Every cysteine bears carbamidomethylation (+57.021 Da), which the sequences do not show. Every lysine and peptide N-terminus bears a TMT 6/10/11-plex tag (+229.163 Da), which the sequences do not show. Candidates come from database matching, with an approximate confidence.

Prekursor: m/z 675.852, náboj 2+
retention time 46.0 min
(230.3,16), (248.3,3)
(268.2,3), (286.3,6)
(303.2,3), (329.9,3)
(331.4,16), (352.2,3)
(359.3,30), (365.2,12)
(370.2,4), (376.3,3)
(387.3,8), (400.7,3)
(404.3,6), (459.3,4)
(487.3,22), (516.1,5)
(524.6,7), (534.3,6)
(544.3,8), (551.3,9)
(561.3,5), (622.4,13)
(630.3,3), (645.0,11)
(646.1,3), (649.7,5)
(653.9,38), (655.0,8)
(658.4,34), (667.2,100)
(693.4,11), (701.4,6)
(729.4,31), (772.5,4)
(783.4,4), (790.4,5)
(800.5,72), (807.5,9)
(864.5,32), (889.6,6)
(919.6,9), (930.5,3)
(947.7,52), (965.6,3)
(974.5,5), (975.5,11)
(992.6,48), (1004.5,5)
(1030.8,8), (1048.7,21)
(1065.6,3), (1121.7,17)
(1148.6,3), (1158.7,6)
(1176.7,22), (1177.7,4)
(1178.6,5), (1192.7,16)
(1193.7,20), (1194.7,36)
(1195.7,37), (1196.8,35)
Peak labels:
303.2  y2
404.3  y3
551.3  y4
622.4  y5
693.4  y6
807.5  y7
864.5  y8
992.6  y9
359.3  b1
487.3  b2
544.3  b3
658.4  b4
729.4  b5
800.5  b6
947.7  b7
1048.7  b8
1176.7  b9
286.3  y2-NH3
387.3  y3-NH3
534.3  y4-NH3
790.4  y7-NH3
974.5  y9-H2O
975.5  y9-NH3
783.4  b6-NH3
930.5  b7-NH3
1158.7  b9-H2O
331.4  a1
459.3  a2
630.3  a4
772.5  a6
919.6  a7
667.2  p-H2O 2+
1177.7  b9 M+1
Assignment: EQGNAAFTQR
Conf.: 99%
Not ruled out: none close
Mods: only the fixed ones | Molecular formula: C54[13C]4H92N17[15N]O19 | Monoisotopic mass: 1349.6891 Da | Explained intensity: 65% | Measured neutral mass: 1349.689 Da | Order not shown by the fragments: none

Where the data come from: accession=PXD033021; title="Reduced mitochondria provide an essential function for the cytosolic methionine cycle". The specimen is from Paratrimastix pyriformis. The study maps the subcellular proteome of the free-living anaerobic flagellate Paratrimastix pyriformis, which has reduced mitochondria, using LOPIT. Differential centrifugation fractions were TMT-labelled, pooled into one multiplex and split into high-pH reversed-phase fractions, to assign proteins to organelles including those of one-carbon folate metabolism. Recorded for this sample: material: cells; tmt channels: differential centrifugation subcellular fractions (LOPIT). Proteins were subjected to digestion with trypsin. Precursors were fragmented using CID; instrument: Orbitrap Fusion. Low-resolution MS/MS; allow 0.5 m/z on fragment masses.